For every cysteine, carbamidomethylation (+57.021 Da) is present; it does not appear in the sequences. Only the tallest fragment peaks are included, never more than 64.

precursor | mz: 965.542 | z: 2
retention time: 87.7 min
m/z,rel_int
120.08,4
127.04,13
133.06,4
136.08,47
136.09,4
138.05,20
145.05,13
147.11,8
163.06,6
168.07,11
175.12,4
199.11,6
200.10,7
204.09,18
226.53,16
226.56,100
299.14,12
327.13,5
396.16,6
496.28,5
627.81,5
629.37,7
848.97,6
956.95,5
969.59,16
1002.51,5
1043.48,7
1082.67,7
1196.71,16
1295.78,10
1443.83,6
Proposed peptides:
1. TSPTTFVNIGLQNGVLLR (0.90)
Modifications: none | Matched intensity: 14% | Bond coverage: 5 of 17 | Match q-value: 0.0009 | Observed mass: 1929.069 Da | Residues the ladder does not order: T1-F6, G10-L17
Fragment assignments: F immonium = 120.08, y1 = 175.12, y9 = 969.59, y10 = 1082.67, y11 = 1196.71, y12 = 1295.78

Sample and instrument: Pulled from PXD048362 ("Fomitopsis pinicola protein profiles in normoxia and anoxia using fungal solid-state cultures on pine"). The sample was taken from Fomitopsis pinicola. The digestion used trypsin. Run on Orbitrap Exploris 480.